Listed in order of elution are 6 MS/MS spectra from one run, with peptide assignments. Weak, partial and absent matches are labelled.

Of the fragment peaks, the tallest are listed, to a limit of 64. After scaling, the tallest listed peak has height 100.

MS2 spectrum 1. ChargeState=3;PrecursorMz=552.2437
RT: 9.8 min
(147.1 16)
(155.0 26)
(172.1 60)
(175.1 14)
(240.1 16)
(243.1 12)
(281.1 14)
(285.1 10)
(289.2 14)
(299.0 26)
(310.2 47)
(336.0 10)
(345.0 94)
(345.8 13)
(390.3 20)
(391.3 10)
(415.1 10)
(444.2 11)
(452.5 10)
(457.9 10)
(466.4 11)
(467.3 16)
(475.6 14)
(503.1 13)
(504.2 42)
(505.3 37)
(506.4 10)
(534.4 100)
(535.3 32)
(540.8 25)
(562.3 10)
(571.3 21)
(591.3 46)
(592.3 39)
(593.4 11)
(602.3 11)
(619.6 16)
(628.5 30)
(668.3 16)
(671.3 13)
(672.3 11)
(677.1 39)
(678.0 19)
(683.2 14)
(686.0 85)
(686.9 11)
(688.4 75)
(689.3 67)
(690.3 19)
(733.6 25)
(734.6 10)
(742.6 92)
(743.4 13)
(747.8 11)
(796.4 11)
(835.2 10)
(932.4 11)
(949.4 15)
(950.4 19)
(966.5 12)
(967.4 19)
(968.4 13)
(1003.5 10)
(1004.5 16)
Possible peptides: {"GNLDNHSNN(deam)PSNTNR": "about even, 40%", "GNLDNHSN(deam)NPSNTNR": "less likely, 30%", "GNLDNHSNNPSN(deam)TNR": "less likely, 20%"}
The doubt is over which residue is modified.
Assignments (best match):
(147.1 16) "?"
(155.0 26) "b2-NH3+"
(172.1 60) "b2+"
(175.1 14) "y1+"
(240.1 16) "?"
(243.1 12) "?"
(281.1 14) "?"
(285.1 10) "b3+"
(289.2 14) "y2+"
(299.0 26) "?"
(310.2 47) "?"
(336.0 10) "?"
(345.0 94) "y6++"
(345.8 13) "?"
(390.3 20) "y3+"
(391.3 10) "?"
(415.1 10) "?"
(444.2 11) "?"
(452.5 10) "?"
(457.9 10) "?"
(466.4 11) "?"
(467.3 16) "?"
(475.6 14) "?"
(503.1 13) "?"
(504.2 42) "y4+"
(505.3 37) "?"
(506.4 10) "?"
(534.4 100) "?"
(535.3 32) "?"
(540.8 25) "?"
(562.3 10) "?"
(571.3 21) "y10++"
(591.3 46) "y5+"
(592.3 39) "?"
(593.4 11) "?"
(602.3 11) "?"
(619.6 16) "?"
(628.5 30) "y11++"
(668.3 16) "?"
(671.3 13) "?"
(672.3 11) "?"
(677.1 39) "?"
(678.0 19) "?"
(683.2 14) "?"
(686.0 85) "y12++"
(686.9 11) "?"
(688.4 75) "y6+"
(689.3 67) "?"
(690.3 19) "?"
(733.6 25) "?"
(734.6 10) "?"
(742.6 92) "y13++"
(743.4 13) "?"
(747.8 11) "?"
(796.4 11) "?"
(835.2 10) "?"
(932.4 11) "?"
(949.4 15) "b9-H2O+"
(950.4 19) "?"
(966.5 12) "?"
(967.4 19) "b9+"
(968.4 13) "b9+ isotope"
(1003.5 10) "?"
(1004.5 16) "y9+"

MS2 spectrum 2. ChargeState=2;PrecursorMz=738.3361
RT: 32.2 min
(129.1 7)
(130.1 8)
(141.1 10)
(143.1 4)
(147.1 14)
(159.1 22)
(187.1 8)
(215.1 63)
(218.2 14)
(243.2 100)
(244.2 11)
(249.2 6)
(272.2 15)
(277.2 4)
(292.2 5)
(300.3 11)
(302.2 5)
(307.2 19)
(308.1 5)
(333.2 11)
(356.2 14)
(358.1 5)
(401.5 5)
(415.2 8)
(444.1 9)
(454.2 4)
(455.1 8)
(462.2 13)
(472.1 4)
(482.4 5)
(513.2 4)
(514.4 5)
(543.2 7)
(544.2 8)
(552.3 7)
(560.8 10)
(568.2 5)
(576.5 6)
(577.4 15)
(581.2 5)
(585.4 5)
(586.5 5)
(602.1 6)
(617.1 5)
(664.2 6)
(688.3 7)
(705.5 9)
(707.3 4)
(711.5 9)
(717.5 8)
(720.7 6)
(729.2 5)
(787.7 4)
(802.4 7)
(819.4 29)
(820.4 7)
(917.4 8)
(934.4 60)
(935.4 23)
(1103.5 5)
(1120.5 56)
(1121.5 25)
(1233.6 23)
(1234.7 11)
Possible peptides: {"LELWDNQN(deam)EDAK": "highly likely, 90%", "LELWDNQ(deam)NEDAK": "less likely, 10%"}
The doubt is over which residue is modified.
Assignments (best match):
(129.1 7) "y1-H2O+"
(130.1 8) "y1-NH3+"
(141.1 10) "?"
(143.1 4) "?"
(147.1 14) "y1+"
(159.1 22) "imm. W"
(187.1 8) "?"
(215.1 63) "a2+"
(218.2 14) "y2+"
(243.2 100) "b2+"
(244.2 11) "?"
(249.2 6) "?"
(272.2 15) "?"
(277.2 4) "?"
(292.2 5) "?"
(300.3 11) "?"
(302.2 5) "?"
(307.2 19) "?"
(308.1 5) "?"
(333.2 11) "y3+"
(356.2 14) "b3+"
(358.1 5) "?"
(401.5 5) "?"
(415.2 8) "?"
(444.1 9) "y4-H2O+"
(454.2 4) "?"
(455.1 8) "?"
(462.2 13) "y4+"
(472.1 4) "?"
(482.4 5) "?"
(513.2 4) "?"
(514.4 5) "a4+"
(543.2 7) "?"
(544.2 8) "?"
(552.3 7) "?"
(560.8 10) "y9++"
(568.2 5) "?"
(576.5 6) "?"
(577.4 15) "y5+"
(581.2 5) "?"
(585.4 5) "?"
(586.5 5) "?"
(602.1 6) "?"
(617.1 5) "?"
(664.2 6) "?"
(688.3 7) "y6-NH3+"
(705.5 9) "y6+"
(707.3 4) "?"
(711.5 9) "?"
(717.5 8) "?"
(720.7 6) "?"
(729.2 5) "?"
(787.7 4) "?"
(802.4 7) "y7-NH3+"
(819.4 29) "y7+"
(820.4 7) "y7+ isotope"
(917.4 8) "y8-NH3+"
(934.4 60) "y8+"
(935.4 23) "y8+ isotope"
(1103.5 5) "y9-NH3+"
(1120.5 56) "y9+"
(1121.5 25) "y9+ isotope"
(1233.6 23) "y10+"
(1234.7 11) "y10+ isotope"

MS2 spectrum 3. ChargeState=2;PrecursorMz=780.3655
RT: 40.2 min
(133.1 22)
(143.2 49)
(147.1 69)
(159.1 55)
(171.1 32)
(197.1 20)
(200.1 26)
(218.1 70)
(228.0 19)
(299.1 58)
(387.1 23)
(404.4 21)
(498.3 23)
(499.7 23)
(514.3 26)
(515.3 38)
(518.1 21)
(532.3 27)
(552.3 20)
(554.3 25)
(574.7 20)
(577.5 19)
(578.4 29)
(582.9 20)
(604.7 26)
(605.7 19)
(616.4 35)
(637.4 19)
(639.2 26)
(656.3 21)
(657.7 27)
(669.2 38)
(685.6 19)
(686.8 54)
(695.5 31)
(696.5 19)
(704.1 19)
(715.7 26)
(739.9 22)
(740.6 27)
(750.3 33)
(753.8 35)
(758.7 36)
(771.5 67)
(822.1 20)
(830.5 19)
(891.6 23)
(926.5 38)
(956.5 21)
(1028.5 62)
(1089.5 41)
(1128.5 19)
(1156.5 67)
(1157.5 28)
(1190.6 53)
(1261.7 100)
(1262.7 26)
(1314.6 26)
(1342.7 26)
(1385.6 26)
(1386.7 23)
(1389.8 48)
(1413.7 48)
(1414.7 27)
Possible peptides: {"AVQATYWADQWAK plus a sodium ion in place of a proton (+21.982 Da), site not determined": "highly likely, 90%"}
Assignments:
(133.1 22) "?"
(143.2 49) "a2+"
(147.1 69) "y1+"
(159.1 55) "imm. W"
(171.1 32) "b2+"
(197.1 20) "?"
(200.1 26) "y2-H2O+"
(218.1 70) "y2+"
(228.0 19) "?"
(299.1 58) "b3+"
(387.1 23) "?"
(404.4 21) "y3+"
(498.3 23) "?"
(499.7 23) "?"
(514.3 26) "y4-H2O+"
(515.3 38) "?"
(518.1 21) "?"
(532.3 27) "y4+"
(552.3 20) "?"
(554.3 25) "?"
(574.7 20) "?"
(577.5 19) "?"
(578.4 29) "?"
(582.9 20) "?"
(604.7 26) "?"
(605.7 19) "?"
(616.4 35) "b6-H2O+"
(637.4 19) "?"
(639.2 26) "?"
(656.3 21) "?"
(657.7 27) "?"
(669.2 38) "y5+"
(685.6 19) "?"
(686.8 54) "?"
(695.5 31) "y11++"
(696.5 19) "?"
(704.1 19) "?"
(715.7 26) "?"
(739.9 22) "?"
(740.6 27) "y6+"
(750.3 33) "?"
(753.8 35) "?"
(758.7 36) "?"
(771.5 67) "prec-H2O++"
(822.1 20) "?"
(830.5 19) "?"
(891.6 23) "b8+"
(926.5 38) "y7+"
(956.5 21) "?"
(1028.5 62) "b9+"
(1089.5 41) "y8+"
(1128.5 19) "?"
(1156.5 67) "b10+"
(1157.5 28) "b10+ isotope"
(1190.6 53) "y9+"
(1261.7 100) "y10+"
(1262.7 26) "y10+ isotope"
(1314.6 26) "a11+"
(1342.7 26) "b11+"
(1385.6 26) "?"
(1386.7 23) "?"
(1389.8 48) "y11+"
(1413.7 48) "b12+"
(1414.7 27) "b12+ isotope"

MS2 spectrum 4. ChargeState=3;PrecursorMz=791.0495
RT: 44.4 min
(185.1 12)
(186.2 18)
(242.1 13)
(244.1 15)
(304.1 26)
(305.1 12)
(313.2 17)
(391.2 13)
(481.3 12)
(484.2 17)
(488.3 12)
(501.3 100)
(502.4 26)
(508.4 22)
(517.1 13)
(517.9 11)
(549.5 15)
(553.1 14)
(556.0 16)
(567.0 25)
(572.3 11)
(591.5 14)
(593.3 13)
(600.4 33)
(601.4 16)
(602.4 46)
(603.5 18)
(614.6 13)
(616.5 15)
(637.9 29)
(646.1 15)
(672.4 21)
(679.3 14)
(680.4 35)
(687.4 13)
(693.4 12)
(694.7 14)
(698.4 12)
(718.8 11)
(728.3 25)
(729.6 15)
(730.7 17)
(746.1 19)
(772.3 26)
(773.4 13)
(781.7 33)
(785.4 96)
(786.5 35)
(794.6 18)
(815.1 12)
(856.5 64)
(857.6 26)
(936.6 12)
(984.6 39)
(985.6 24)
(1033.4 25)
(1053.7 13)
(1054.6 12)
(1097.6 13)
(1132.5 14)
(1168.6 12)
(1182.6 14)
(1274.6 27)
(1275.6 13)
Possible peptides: {"QDPEWQ(deam)TM(ox)VAALQAGQVPTQR": "about even, 60%", "Q(deam)DPEWQTM(ox)VAALQAGQVPTQR": "less likely, 30%"}
The doubt is over which residue is modified.
Assignments (best match):
(185.1 12) "?"
(186.2 18) "?"
(242.1 13) "?"
(244.1 15) "b2+"
(304.1 26) "?"
(305.1 12) "?"
(313.2 17) "a3+"
(391.2 13) "?"
(481.3 12) "?"
(484.2 17) "?"
(488.3 12) "?"
(501.3 100) "y4+"
(502.4 26) "y4+ isotope"
(508.4 22) "?"
(517.1 13) "?"
(517.9 11) "?"
(549.5 15) "y10++"
(553.1 14) "?"
(556.0 16) "?"
(567.0 25) "?"
(572.3 11) "?"
(591.5 14) "?"
(593.3 13) "b10-H2O++"
(600.4 33) "y5+"
(601.4 16) "y5+ isotope"
(602.4 46) "b10++"
(603.5 18) "?"
(614.6 13) "?"
(616.5 15) "?"
(637.9 29) "b11++"
(646.1 15) "?"
(672.4 21) "?"
(679.3 14) "?"
(680.4 35) "?"
(687.4 13) "?"
(693.4 12) "?"
(694.7 14) "b12++"
(698.4 12) "?"
(718.8 11) "?"
(728.3 25) "y6+"
(729.6 15) "?"
(730.7 17) "?"
(746.1 19) "?"
(772.3 26) "?"
(773.4 13) "?"
(781.7 33) "?"
(785.4 96) "y7+"
(786.5 35) "y7+ isotope"
(794.6 18) "?"
(815.1 12) "?"
(856.5 64) "y8+"
(857.6 26) "y8+ isotope"
(936.6 12) "?"
(984.6 39) "y9+"
(985.6 24) "y9+ isotope"
(1033.4 25) "b8+"
(1053.7 13) "?"
(1054.6 12) "?"
(1097.6 13) "y10+"
(1132.5 14) "b9+"
(1168.6 12) "y11+"
(1182.6 14) "?"
(1274.6 27) "b11+"
(1275.6 13) "b11+ isotope"

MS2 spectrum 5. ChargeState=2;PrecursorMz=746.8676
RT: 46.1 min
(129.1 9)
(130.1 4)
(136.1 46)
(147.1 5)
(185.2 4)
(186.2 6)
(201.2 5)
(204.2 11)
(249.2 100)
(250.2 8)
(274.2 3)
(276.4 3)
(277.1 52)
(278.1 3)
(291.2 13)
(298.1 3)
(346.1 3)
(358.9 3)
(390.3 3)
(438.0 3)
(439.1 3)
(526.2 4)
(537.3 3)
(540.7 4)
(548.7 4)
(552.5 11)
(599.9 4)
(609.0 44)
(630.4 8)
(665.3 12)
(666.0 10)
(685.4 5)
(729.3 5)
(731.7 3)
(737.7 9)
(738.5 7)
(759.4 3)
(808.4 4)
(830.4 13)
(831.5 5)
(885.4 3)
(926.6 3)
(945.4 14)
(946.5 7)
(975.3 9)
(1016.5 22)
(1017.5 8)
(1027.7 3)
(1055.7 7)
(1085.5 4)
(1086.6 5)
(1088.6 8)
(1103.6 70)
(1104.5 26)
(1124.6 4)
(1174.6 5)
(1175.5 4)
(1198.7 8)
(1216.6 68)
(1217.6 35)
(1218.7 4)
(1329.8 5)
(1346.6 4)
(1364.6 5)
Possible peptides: {"YIISADAEGLFSGK + a sodium ion in place of a proton (+21.982 Da) (site open)": "highly likely, 90%"}
Assignments:
(129.1 9) "y1-H2O+"
(130.1 4) "?"
(136.1 46) "?"
(147.1 5) "y1+"
(185.2 4) "?"
(186.2 6) "y2-H2O+"
(201.2 5) "?"
(204.2 11) "y2+"
(249.2 100) "a2+"
(250.2 8) "?"
(274.2 3) "y3-NH3+"
(276.4 3) "?"
(277.1 52) "b2+"
(278.1 3) "?"
(291.2 13) "y3+"
(298.1 3) "?"
(346.1 3) "?"
(358.9 3) "?"
(390.3 3) "b3+"
(438.0 3) "?"
(439.1 3) "?"
(526.2 4) "?"
(537.3 3) "?"
(540.7 4) "?"
(548.7 4) "?"
(552.5 11) "y11++"
(599.9 4) "?"
(609.0 44) "y12++"
(630.4 8) "?"
(665.3 12) "y13++"
(666.0 10) "?"
(685.4 5) "b6+"
(729.3 5) "?"
(731.7 3) "?"
(737.7 9) "prec-H2O++"
(738.5 7) "?"
(759.4 3) "?"
(808.4 4) "y8+"
(830.4 13) "?"
(831.5 5) "?"
(885.4 3) "b8+"
(926.6 3) "?"
(945.4 14) "y9+"
(946.5 7) "y9+ isotope"
(975.3 9) "?"
(1016.5 22) "y10+"
(1017.5 8) "y10+ isotope"
(1027.7 3) "?"
(1055.7 7) "b10+"
(1085.5 4) "y11-H2O+"
(1086.6 5) "y11-NH3+"
(1088.6 8) "?"
(1103.6 70) "y11+"
(1104.5 26) "y11+ isotope"
(1124.6 4) "?"
(1174.6 5) "a11+"
(1175.5 4) "?"
(1198.7 8) "?"
(1216.6 68) "y12+"
(1217.6 35) "y12+ isotope"
(1218.7 4) "?"
(1329.8 5) "y13+"
(1346.6 4) "b13+"
(1364.6 5) "?"

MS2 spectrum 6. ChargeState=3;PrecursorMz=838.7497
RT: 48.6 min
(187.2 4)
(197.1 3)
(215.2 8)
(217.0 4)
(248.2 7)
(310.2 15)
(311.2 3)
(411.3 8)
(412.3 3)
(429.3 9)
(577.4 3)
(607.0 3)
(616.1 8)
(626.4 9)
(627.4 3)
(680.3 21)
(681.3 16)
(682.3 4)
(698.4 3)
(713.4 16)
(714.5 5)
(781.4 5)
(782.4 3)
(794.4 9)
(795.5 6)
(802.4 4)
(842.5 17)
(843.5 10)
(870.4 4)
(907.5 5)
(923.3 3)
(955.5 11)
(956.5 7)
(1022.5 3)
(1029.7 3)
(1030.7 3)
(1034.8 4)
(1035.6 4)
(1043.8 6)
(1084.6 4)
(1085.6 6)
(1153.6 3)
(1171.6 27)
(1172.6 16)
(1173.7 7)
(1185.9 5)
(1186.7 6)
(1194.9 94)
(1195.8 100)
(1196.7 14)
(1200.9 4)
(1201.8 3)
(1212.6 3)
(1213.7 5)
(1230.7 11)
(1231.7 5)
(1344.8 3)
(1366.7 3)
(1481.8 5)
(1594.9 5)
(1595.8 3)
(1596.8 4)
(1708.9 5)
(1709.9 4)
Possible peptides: {"ITLTPNGNTFNGISELQ(deam)SSQYTK": "highly likely, 85%", "ITLTPNGNTFNGISELQSSQ(deam)YTK": "less likely, 15%"}
The doubt is over which residue is modified.
Assignments (best match):
(187.2 4) "a2+"
(197.1 3) "?"
(215.2 8) "b2+"
(217.0 4) "?"
(248.2 7) "y2+"
(310.2 15) "b3-H2O+"
(311.2 3) "?"
(411.3 8) "y3+"
(412.3 3) "y3+ isotope"
(429.3 9) "b4+"
(577.4 3) "?"
(607.0 3) "b12-H2O++"
(616.1 8) "b12++"
(626.4 9) "y5+"
(627.4 3) "y5+ isotope"
(680.3 21) "b7-NH3+"
(681.3 16) "?"
(682.3 4) "?"
(698.4 3) "?"
(713.4 16) "y6+"
(714.5 5) "y6+ isotope"
(781.4 5) "?"
(782.4 3) "?"
(794.4 9) "b8-NH3+"
(795.5 6) "?"
(802.4 4) "?"
(842.5 17) "y7+"
(843.5 10) "y7+ isotope"
(870.4 4) "?"
(907.5 5) "?"
(923.3 3) "?"
(955.5 11) "y8+"
(956.5 7) "y8+ isotope"
(1022.5 3) "?"
(1029.7 3) "?"
(1030.7 3) "?"
(1034.8 4) "?"
(1035.6 4) "?"
(1043.8 6) "?"
(1084.6 4) "y9+"
(1085.6 6) "?"
(1153.6 3) "y10-H2O+"
(1171.6 27) "y10+"
(1172.6 16) "y10+ isotope"
(1173.7 7) "b11+"
(1185.9 5) "?"
(1186.7 6) "?"
(1194.9 94) "?"
(1195.8 100) "?"
(1196.7 14) "?"
(1200.9 4) "?"
(1201.8 3) "?"
(1212.6 3) "b12-H2O+"
(1213.7 5) "b12-NH3+"
(1230.7 11) "b12+"
(1231.7 5) "b12+ isotope"
(1344.8 3) "?"
(1366.7 3) "?"
(1481.8 5) "?"
(1594.9 5) "?"
(1595.8 3) "?"
(1596.8 4) "?"
(1708.9 5) "?"
(1709.9 4) "?"

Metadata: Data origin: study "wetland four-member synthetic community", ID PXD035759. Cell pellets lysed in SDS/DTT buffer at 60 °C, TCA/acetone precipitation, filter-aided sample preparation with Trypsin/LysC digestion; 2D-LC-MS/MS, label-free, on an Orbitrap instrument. Recorded for this sample: organism: Ruminiclostridium cellulolyticum + Desulfovibrio vulgaris + Methanospirillum hungatei + Methanosaeta concilii; strain: H10 + Hildenborough + JF-1 + GP6; material: cells (quad-culture cell pellet); medium: modified VM medium with 10 g/L cellulose. Protein cleavage by trypsin. These are HCD spectra acquired on LTQ Orbitrap Elite. Fragment masses are of low resolution, good to about 0.5 m/z.